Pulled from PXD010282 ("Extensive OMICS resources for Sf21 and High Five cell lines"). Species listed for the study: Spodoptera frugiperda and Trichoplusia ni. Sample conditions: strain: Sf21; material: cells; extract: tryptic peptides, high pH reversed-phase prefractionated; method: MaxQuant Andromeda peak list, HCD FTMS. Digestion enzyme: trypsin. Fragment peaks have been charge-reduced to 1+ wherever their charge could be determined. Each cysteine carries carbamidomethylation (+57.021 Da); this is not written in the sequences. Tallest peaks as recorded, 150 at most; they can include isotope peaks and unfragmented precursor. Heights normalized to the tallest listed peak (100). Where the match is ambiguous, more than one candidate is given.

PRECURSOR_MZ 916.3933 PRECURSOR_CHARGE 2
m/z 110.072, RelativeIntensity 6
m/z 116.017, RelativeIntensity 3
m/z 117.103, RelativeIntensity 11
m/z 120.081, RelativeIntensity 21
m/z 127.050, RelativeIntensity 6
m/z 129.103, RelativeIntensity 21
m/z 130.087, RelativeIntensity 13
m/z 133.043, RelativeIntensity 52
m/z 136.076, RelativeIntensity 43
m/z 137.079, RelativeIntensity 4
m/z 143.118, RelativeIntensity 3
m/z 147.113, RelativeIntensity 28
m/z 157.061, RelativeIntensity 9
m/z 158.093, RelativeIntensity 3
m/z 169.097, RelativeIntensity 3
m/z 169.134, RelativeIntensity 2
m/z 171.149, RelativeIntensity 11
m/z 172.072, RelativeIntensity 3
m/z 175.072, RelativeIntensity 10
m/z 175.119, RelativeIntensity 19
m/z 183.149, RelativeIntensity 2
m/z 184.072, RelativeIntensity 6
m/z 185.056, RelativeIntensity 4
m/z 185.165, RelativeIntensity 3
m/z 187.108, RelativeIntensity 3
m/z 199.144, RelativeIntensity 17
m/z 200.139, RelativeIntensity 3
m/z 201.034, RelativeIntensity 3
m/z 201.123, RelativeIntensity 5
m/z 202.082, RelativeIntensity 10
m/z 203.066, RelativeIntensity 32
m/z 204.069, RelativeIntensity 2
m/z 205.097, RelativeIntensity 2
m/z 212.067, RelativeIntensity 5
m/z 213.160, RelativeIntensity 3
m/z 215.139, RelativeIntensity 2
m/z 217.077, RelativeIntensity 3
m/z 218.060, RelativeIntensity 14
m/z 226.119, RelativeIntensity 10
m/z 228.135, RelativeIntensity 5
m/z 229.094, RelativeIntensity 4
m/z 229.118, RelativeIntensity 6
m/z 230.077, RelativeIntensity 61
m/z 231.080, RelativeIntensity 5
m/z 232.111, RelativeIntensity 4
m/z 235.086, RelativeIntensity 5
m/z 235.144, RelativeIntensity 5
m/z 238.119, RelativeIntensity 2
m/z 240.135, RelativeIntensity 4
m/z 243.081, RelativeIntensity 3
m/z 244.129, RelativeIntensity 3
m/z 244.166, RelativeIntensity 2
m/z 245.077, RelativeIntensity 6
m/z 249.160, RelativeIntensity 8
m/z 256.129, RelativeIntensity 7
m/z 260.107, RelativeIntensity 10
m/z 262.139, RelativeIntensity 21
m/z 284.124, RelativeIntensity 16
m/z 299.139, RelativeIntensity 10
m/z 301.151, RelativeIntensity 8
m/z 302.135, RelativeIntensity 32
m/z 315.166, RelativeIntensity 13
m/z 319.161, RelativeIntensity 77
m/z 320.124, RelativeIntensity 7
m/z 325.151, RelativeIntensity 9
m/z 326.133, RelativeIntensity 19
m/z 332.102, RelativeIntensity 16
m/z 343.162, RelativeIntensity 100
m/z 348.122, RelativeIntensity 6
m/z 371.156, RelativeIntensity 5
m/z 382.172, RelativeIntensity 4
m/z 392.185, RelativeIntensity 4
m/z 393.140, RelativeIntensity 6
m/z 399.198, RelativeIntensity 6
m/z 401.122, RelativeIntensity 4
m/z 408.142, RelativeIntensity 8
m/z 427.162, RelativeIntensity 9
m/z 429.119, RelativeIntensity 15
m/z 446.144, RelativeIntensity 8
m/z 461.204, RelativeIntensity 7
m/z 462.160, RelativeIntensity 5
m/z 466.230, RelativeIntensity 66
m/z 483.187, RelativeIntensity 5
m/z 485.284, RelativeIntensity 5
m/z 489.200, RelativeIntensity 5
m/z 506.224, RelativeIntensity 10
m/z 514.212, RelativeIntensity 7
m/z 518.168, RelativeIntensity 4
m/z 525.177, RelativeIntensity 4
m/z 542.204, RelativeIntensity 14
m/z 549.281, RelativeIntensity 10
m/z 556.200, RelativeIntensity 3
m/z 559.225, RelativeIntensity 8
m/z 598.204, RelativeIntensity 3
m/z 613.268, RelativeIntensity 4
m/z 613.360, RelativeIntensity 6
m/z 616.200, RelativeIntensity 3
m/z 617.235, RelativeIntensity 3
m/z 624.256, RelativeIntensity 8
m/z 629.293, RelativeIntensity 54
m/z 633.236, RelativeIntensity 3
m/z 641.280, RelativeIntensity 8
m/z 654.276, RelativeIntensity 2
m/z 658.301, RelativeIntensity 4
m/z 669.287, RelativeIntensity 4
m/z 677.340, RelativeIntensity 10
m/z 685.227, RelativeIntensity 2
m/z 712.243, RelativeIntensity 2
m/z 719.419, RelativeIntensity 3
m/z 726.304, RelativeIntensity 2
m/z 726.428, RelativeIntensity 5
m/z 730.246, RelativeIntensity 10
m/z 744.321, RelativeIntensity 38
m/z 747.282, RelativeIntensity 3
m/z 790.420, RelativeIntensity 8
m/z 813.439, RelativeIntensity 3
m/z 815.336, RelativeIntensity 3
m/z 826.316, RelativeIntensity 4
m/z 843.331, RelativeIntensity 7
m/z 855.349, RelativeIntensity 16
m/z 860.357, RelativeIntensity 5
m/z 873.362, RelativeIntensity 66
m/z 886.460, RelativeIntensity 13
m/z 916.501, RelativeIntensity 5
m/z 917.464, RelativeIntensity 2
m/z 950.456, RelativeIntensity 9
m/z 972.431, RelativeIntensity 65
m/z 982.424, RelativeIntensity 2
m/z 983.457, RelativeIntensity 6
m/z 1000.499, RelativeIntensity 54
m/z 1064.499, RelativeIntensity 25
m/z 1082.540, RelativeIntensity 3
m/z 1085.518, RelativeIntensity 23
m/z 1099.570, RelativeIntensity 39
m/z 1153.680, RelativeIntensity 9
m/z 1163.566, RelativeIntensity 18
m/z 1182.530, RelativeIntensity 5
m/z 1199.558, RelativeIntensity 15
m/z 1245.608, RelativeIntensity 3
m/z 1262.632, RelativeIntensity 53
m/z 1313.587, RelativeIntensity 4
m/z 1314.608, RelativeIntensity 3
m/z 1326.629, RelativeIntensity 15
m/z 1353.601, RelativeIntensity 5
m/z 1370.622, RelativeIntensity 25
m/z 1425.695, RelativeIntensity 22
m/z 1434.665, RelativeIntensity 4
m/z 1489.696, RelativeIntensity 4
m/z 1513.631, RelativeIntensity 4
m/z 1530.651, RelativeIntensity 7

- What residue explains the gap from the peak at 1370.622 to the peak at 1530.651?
  Measured gap 160.029 versus residue mass 160.031: a match to cysteine (C) with carbamidomethylation.

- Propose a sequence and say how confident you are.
  SDVCGNNLVEDYFGDK
Assignment confidence: very strong

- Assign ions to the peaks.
  147.113: y1; 262.139: y2; 319.161: y3; 466.230: y4; 629.293: y5; 744.321: y6; 873.362: y7; 972.431: y8; 1085.518: y9; 1199.558: y10; 1370.622: y12; 1530.651: y13; 203.066: b2; 302.135: b3; 633.236: b6; 860.357: b8; 1513.631: b13; 129.103: y1-H2O; 130.087: y1-NH3; 244.129: y2-H2O; 301.151: y3-H2O; 726.304: y6-H2O; 855.349: y7-H2O; 1182.530: y10-NH3; 1353.601: y12-NH3; 185.056: b2-H2O; 284.124: b3-H2O; 616.200: b6-NH3; 730.246: b7-NH3; 843.331: b8-NH3; 175.072: a2; 172.072: int(GN); 185.165: int(LV-CO); 200.139: int(NL-CO); 201.123: int(VE-CO); 205.097: int(FG); 213.160: int(LV); 218.060: int(CG); 228.135: int(NL); 229.094: int(NN); 229.118: int(VE); 232.111: int(VC-CO); 245.077: int(ED); 260.107: int(VC); 320.124: int(FGD); 332.102: int(CGN); 399.198: int(GNNL); 408.142: int(EDY); 446.144: int(CGNN); 483.187: int(DYFG); 120.081: imm(F); 133.043: imm(C(cam)); 136.076: imm(Y); 137.079: imm(Y) isotope; 204.069: b2 isotope

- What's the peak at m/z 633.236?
  That's b6 at m/z 633.236, in other words the first 6 residues (SDVCGN), charge 1+.

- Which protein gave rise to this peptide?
  BSD domain-containing protein 1-A isoform X1 (LOC118277204, A0A9R0DFT4, Spodoptera frugiperda), residues 353 to 368 (other genes whose proteins hold it: 1).

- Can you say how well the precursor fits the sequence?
  The deviation from the calculated m/z of 916.3938 is -0.5 ppm.

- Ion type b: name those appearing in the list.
  b2, b3, b6, b8 and b13.